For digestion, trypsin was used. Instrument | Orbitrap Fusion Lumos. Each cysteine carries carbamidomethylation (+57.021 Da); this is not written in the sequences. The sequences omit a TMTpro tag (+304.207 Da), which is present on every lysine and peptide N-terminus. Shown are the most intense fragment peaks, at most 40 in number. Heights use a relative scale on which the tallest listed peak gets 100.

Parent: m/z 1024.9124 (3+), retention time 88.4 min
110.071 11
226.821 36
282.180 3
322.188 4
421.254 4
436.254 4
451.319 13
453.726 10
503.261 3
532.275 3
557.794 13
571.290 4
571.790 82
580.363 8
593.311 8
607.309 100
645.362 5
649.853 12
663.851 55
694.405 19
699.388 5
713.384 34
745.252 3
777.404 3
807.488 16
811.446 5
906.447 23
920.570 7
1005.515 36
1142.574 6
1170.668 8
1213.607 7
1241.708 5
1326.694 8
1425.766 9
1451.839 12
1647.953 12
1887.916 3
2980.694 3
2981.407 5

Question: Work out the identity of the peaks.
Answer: 110.071 = imm H, 282.180 = internal PIA, 322.188 = internal HAI, 421.254 = internal VHAI, 451.319 = y1, 532.275 = internal PIASY, 571.790 = b7²⁺, 580.363 = y2, 607.309 = b8²⁺, 645.362 = internal PIASYL, 663.851 = b9²⁺, 694.405 = y3, 713.384 = b10²⁺, 777.404 = b4, 807.488 = y4, 811.446 = b12²⁺, 906.447 = b5, 920.570 = y5, 1005.515 = b6, 1142.574 = b7, 1170.668 = y7, 1213.607 = b8, 1241.708 = y8, 1326.694 = b9, 1425.766 = b10, 1451.839 = y10, 1647.953 = y12

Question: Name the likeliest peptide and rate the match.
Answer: ENTQEVHAIVPVPIASYLLNEK (99%)

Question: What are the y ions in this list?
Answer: y1, y2, y3, y4, y5, y7, y8, y10 and y12.

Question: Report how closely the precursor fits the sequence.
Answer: 0.0 ppm, based on a calculated m/z of 1024.9124.

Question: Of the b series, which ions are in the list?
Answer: b4, b5, b6, b7, b8, b9, b10 and b12.

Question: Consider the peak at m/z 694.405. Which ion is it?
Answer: You are looking at y3 at m/z 694.405, which corresponds to the last 3 residues (NEK), charge 1+.